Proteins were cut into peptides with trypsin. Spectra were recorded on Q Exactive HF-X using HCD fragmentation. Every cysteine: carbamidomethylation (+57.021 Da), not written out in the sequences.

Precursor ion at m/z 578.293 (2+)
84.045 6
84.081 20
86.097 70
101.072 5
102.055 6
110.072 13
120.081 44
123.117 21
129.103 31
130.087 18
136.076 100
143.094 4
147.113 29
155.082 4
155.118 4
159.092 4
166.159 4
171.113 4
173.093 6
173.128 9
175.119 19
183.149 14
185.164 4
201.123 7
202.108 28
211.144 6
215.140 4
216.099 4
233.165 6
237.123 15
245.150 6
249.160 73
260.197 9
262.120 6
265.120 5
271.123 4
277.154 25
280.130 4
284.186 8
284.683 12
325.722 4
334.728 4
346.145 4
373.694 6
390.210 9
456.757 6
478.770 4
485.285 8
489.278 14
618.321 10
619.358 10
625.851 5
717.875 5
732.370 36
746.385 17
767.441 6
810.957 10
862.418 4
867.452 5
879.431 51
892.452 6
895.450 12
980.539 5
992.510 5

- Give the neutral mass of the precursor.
  The neutral mass is 1154.571 Da, from (m/z − 1.00728) × 2.

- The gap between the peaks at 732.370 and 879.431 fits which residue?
  The separation is 147.061, consistent with phenylalanine (F) at residue mass 147.068.

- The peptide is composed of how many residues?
  9 residues in total.

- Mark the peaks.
  175.119  y1 +R
390.210  y3 +NT
489.278  y4 +V
618.321  y5 +E
732.370  y6 +N
879.431  y7 +F
992.510  y8 +L
277.154  b2 +YL
249.160  a2
216.099  NT internal
262.120  FN internal
84.045  imm. E-H2O
86.097  imm. L/I
102.055  imm. E
120.081  imm. F
136.076  imm. Y

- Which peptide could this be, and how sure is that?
  YLFNEVNTR
Posterior probability: 0.99

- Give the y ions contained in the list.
  y1, y3, y4, y5, y6, y7 and y8.

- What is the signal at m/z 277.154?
  The signal at m/z 277.154 is annotated b2: the first 2 residues (YL), charge 1+.

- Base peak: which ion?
  The signal at m/z 136.076 is annotated imm. Y: the immonium ion of tyrosine.

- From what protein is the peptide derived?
  Peptidase M24 domain-containing protein (Esi_0297_0001, D7FVN0), residues 279 to 287.